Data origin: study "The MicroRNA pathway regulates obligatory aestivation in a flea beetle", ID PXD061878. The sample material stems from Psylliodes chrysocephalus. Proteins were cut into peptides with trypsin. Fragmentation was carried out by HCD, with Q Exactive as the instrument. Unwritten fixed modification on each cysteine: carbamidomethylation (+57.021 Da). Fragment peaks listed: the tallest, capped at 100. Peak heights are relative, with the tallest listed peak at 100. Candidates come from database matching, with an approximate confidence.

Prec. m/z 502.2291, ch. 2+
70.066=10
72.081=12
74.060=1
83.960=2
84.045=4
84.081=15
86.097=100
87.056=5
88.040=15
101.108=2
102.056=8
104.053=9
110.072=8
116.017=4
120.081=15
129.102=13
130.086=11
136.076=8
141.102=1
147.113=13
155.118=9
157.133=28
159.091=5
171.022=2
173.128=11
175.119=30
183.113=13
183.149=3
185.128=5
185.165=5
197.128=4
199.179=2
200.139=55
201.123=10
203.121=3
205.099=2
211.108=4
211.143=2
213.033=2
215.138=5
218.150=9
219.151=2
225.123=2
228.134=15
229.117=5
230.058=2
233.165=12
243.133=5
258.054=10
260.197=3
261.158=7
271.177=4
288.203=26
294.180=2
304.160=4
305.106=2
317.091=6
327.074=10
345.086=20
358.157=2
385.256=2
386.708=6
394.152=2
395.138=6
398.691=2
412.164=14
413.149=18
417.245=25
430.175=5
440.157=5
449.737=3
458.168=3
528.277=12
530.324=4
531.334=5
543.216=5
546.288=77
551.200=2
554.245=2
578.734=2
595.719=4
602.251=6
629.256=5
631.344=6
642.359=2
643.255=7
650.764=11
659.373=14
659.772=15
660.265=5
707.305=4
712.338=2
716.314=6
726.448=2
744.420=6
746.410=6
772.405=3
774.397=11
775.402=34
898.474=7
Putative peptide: CN(-17.03)SIEEIR
Estimated probability: 90%
Alternative assignments: -
PTMs: ammonia loss on N2; Elemental formula: C40H66N12O16S; Matched intensity: 38%; Bond coverage: 6 of 7; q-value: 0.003; Species: Psylliodes chrysocephalus; Measured neutral mass: 1002.444 Da; Order not shown by the fragments: C1-N2
Peak labels:
175.119	y1
288.203	y2
417.245	y3
546.288	y4
659.373	y5
746.410	y6
258.054	b2
345.086	b3
458.168	b4
271.177	y2-NH3
528.277	y4-H2O
327.074	b3-H2O
440.157	b4-H2O
230.058	a2
317.091	a3
430.175	a4
84.045	imm(E-H2O)
86.097	imm(L/I)
102.056	imm(E)